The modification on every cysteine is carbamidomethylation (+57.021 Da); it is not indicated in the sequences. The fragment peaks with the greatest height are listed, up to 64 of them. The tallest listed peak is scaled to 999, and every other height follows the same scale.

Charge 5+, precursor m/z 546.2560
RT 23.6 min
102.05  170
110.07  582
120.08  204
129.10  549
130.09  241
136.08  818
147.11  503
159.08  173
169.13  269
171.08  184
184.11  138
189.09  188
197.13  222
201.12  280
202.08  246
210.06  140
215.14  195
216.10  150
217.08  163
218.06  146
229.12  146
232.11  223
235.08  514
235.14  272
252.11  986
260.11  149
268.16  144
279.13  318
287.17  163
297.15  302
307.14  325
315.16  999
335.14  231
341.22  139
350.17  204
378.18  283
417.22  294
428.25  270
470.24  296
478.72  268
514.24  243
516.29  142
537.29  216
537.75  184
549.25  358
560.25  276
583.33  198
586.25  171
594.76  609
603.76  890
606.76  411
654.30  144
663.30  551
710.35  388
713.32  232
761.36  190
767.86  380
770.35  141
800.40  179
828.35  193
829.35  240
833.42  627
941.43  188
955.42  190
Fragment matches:
147.11,y1 +K
307.14,y2 +C
378.18,y3 +A
800.40,y7
549.25,y9^2 +CH
606.76,y10^2 +D
663.30,y11^2 +L
761.36,y13^2 +PV
252.11,b2 +NH
478.72,b9^2
560.25,b10^2 +Y
603.76,b11^2 +S
129.10,y1-18
130.09,y1-17
654.30,y11-18^2
235.08,b2-17
594.76,b11-18^2
955.42,b17-18^2
169.13,PV-28 internal
197.13,PV internal
201.12,LD-28 internal
229.12,LD internal
102.05,Imm-E
110.07,Imm-H
136.08,Imm-Y
First choice: NHPGEIHNGYSPVLDCHTAHIACK (90%)
Modified residues: only the fixed ones; Calculated monoisotopic mass: 2726.2442 Da; Mass error: -0.2 ppm; Protein match: Elongation factor 1-alpha (LOC116294151, A0A6P8HMH9); Location: 357-380

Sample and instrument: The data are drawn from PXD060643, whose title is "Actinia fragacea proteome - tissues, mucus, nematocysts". The origin of the sample is Actinia fragacea. Recorded for this sample: extract: SDT buffer protein extract, trypsin digest. Proteolysis: trypsin. Instrument | Q Exactive HF.